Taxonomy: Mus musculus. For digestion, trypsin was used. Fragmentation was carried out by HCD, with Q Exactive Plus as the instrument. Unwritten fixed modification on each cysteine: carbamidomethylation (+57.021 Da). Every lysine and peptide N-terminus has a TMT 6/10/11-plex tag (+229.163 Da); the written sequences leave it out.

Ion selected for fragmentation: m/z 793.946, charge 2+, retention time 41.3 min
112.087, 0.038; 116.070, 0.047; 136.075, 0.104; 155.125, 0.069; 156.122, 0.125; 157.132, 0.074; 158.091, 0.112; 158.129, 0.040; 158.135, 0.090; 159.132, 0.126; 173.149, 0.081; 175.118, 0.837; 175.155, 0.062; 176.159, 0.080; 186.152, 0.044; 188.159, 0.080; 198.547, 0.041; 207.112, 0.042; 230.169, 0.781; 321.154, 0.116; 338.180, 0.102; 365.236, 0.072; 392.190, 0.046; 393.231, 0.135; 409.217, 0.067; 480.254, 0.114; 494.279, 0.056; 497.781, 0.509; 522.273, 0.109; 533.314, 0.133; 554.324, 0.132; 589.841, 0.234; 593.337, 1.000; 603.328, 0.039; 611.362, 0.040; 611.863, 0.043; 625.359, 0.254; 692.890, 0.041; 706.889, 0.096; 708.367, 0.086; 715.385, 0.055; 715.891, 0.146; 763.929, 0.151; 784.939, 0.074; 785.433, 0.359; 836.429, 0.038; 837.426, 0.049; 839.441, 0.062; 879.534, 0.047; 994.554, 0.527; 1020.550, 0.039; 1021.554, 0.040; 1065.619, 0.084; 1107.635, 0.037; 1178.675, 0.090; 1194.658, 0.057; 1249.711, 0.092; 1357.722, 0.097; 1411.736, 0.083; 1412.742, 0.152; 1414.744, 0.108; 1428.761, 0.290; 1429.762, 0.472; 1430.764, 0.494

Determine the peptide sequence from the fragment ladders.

The 2+ precursor ion, m/z 793.946, has neutral mass 1585.877 Da.

Here is the y series, read from the C-terminus and starting from water plus a proton (19.018):
y1 175.118: +156.100 = R
y2 338.180: +163.062 = Y
y3 409.217: +71.037 = A
y4 480.254: +71.037 = A
y5 593.337: +113.083 = L/I
y6 708.367: +115.030 = D
y7 1065.619: +357.252 = K(+229.16)
y8 1194.658: +129.039 = E
Whole peptide (MH+) minus the last y ion: 392.23 = Y with the terminal +229.16

b ions read from the N-terminal end; the starting point is a proton (1.007):
b1 393.231: +392.224 = Y with the terminal +229.16
b2 522.273: +129.042 = E
b3 879.534: +357.261 = K(+229.16)
b4 994.554: +115.020 = D
b5 1107.635: +113.081 = L/I
b6 1178.675: +71.040 = A
b7 1249.711: +71.036 = A
Mass difference, last b ion to MH+ minus H2O: 319.16 = a gap that may be R + Y (this step gives no order)

Record: peptide YEKDIAAYR, matched; mass 1585.887 Da, calculated. These steps cannot tell L from I.

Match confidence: 0.99
Ion assignments: y5 = 593.337, y1 = 175.118, whole tag = 230.169, b4 = 994.554, b4(2+) = 497.781, precursor-NH3(2+) = 785.433, b7(2+) = 625.359, b6(2+) = 589.841, b1 = 393.231, y7(2+) = 533.314, b5(2+) = 554.324, y2-NH3 = 321.154, y4 = 480.254, y1-NH3 = 158.091, b2 = 522.273, Y immonium = 136.075, y2 = 338.180, b8(2+) = 706.889, b7 = 1249.711, b6 = 1178.675, y6 = 708.367, y7 = 1065.619, precursor-H2O(2+) = 784.939, a1 = 365.236, y3 = 409.217, y8 = 1194.658, a2 = 494.279, b3 = 879.534, y3-NH3 = 392.190, R-NH3 immonium = 112.087, b5 = 1107.635